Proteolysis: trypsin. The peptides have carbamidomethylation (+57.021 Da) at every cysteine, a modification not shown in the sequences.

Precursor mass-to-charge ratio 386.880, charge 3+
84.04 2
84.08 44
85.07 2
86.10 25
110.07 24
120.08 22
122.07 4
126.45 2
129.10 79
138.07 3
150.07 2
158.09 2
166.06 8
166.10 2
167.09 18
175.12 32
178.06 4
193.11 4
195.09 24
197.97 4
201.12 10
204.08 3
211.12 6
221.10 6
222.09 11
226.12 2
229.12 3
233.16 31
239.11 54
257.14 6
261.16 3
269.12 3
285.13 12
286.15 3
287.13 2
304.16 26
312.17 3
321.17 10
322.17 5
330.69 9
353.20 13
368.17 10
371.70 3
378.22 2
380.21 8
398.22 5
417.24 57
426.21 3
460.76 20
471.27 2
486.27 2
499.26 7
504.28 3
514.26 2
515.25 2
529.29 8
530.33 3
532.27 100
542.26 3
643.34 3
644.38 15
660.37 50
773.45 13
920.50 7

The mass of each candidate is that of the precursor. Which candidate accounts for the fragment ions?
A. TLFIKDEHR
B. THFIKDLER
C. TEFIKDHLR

B, that is, THFIKDLER.

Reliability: very high
Fragment annotation: 532.27 is y4; 417.24 is y3; 239.11 is b2; 660.37 is y5; 84.08 is Imm-K-NH3; 175.12 is y1; 233.16 is int(FI-CO); 304.16 is y2; 86.10 is Imm-L/I; 110.07 is Imm-H; 120.08 is Imm-F; 460.76 is y7++; 353.20 is y8+++; 773.45 is y6; 285.13 is int(HF); 368.17 is b3-H2O; 201.12 is int(DL-CO); 330.69 is y5++; 529.29 is y8++; 499.26 is b4; 257.14 is int(HF-CO); 221.10 is b2-H2O; 211.12 is a2; 322.17 is y5-NH3++; 398.22 is int(HFI); 504.28 is int(FIKD); 229.12 is int(DL); 371.70 is b6++; 643.34 is y5-NH3; 261.16 is int(FI); 286.15 is y2-H2O; 514.26 is y4-H2O; 84.04 is Imm-E-H2O; 287.13 is y2-NH3; 515.25 is y4-NH3; 378.22 is y6-H2O++; 471.27 is a4; 158.09 is y1-NH3